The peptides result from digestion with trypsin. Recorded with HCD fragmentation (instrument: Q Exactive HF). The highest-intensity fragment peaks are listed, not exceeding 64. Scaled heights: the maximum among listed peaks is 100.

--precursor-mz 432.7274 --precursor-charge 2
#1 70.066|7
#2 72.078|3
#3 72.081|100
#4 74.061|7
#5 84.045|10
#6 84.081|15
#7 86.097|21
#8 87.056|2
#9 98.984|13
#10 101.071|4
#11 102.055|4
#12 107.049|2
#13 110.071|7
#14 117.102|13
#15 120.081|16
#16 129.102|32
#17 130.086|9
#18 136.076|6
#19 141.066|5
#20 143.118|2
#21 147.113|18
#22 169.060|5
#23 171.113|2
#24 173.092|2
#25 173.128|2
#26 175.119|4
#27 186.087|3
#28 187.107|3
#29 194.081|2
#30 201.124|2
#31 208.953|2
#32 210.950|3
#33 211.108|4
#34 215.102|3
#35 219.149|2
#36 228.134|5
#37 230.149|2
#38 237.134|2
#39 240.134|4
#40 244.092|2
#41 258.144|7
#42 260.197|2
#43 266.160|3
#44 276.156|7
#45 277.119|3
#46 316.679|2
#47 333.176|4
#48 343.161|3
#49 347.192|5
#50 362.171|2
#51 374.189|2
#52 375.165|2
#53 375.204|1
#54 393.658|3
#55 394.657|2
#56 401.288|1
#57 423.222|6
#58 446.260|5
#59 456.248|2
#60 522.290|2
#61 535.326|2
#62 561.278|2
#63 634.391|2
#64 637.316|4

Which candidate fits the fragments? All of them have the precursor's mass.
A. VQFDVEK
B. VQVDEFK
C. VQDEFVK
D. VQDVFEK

Option D, VQDVFEK. Looking at matched b and y ions, we get 5 for A, 4 for B, 5 for C and 7 for D.

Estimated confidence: secure, 99%
Peaks accounted for: immonium V (72.081), y1-H2O (129.102), y1 (147.113), immonium F (120.081), immonium K-NH3 (84.081), immonium E-H2O (84.045), y1-NH3 (130.086), y2-H2O (258.144), y2 (276.156), y3 (423.222), b2 (228.134), b2-NH3 (211.108), immonium Q (101.071), immonium E (102.055), y5 (637.316), internal DV (215.102), b3 (343.161), internal FE (277.119), internal DV-CO (187.107), y4 (522.290), internal QD (244.092), y6-H2O++ (374.189), internal DVF (362.171)